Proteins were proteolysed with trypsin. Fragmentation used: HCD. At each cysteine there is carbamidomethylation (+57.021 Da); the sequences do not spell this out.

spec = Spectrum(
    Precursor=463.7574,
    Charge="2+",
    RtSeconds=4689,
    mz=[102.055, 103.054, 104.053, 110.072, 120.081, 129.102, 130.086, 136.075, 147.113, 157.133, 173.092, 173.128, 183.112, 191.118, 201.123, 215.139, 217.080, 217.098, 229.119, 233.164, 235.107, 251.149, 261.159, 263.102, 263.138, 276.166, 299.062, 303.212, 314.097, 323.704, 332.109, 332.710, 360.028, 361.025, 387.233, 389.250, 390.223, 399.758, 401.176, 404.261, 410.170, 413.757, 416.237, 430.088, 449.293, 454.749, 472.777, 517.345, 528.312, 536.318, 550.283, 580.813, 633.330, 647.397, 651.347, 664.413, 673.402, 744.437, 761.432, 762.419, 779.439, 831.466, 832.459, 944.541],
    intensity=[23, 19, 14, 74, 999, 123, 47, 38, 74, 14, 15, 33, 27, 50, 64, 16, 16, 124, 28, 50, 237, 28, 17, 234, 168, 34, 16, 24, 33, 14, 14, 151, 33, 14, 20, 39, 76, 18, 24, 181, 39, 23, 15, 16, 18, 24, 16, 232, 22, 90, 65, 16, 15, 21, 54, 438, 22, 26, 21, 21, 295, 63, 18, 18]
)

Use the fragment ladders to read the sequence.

The precursor at m/z 463.7574, charge 2+, has a neutral mass of 925.500 Da.

y ladder as read from the C-terminus, with water plus a proton (19.018) as the base:
y1 147.113: +128.095 = K
y2 303.212: +156.099 = R
y3 404.261: +101.049 = T
y4 517.345: +113.084 = L/I
y5 664.413: +147.068 = F
y6 779.439: +115.026 = D
Step from the final y ion to the whole peptide (MH+): 147.07 = F

Start at 1.007 (a proton) and follow the b series from the N-terminus:
b2 263.102: +262.095 = perhaps D + F, or M + M (order unknown)
b3 410.170: +147.068 = F

The peptide matched here is FDFLTRK; its mass is calculated as 925.502 Da. The ladders do not distinguish L from I.

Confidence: 99%
Peak assignments: y1 = 147.11; y2 = 303.21; y3 = 404.26; y4 = 517.35; y5 = 664.41; y5^2+ = 332.71; y6 = 779.44; y6^2+ = 390.22; b2 = 263.10; b3 = 410.17; y1-H2O = 129.10; y1-NH3 = 130.09; y3-NH3 = 387.23; y5-H2O^2+ = 323.70; y6-H2O = 761.43; y6-NH3 = 762.42; a2 = 235.11; precursor-H2O^2+ = 454.75; int(LT) = 215.14; int(FL-CO) = 233.16; int(FL) = 261.16; imm F = 120.08